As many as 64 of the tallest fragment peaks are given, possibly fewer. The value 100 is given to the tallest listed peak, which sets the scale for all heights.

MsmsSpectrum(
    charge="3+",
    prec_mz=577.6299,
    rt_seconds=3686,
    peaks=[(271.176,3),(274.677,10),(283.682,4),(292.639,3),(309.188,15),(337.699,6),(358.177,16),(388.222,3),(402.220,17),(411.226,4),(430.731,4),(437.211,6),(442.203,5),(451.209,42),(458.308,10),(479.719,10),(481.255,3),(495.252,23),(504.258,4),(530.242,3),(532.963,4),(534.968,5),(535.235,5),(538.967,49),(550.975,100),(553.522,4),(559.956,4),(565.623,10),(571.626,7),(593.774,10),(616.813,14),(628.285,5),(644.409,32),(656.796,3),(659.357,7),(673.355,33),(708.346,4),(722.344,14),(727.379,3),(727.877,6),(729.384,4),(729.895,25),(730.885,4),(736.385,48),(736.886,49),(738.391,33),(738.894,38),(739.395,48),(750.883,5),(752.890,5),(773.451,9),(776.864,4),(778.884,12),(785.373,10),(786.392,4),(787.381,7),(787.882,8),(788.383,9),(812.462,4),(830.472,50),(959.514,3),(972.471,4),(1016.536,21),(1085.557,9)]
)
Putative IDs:
1. [TMTpro]-SRS[Phospho]GEGEVSGLLR, 90%
2. [TMTpro]-S[Phospho]RSGEGEVSGLLR, 5%
Same sequence; the site is what is uncertain.
PTMs: a TMTpro tag on the N-terminus and phosphorylation on S3; Elemental formula: C62[13C]7H121N20[15N]2O27P; Theoretical neutral mass: 1729.8685 Da; Intensity explained: 45%; Bond coverage: 10 of 12; Taxon: Mus musculus; Observed mass: 1729.868 Da; Order not shown by the fragments: S1-R2, G10-L11
Fragment annotation (first sequence):
ion	m/z
y2-NH3+	271.176
b2++	274.677
b3-H3PO4++	309.188
b4-H3PO4++	337.699
b3++	358.177
b5-H3PO4++	402.220
b6-H3PO4++	430.731
b5-H2O++	442.203
b5++	451.209
y4+	458.308
b6++	479.719
b7-H3PO4++	495.252
b7-H2O++	535.235
precursor-H2O+++	571.626
b8++	593.774
b10-H3PO4++	616.813
b9-H2O++	628.285
y6+	644.409
b10-H2O++	656.796
b11-H3PO4++	673.355
b11++	722.344
b12-H3PO4++	729.895
y7+	773.451
b12++	778.884
y8-H2O+	812.462
y8+	830.472
y9+	959.514
y10+	1016.536
y11-H3PO4+	1085.557

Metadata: The sample originates from Mus musculus. The sample: material: bone marrow-derived macrophages. Digestion protease: trypsin. Acquisition: CID on Orbitrap Eclipse.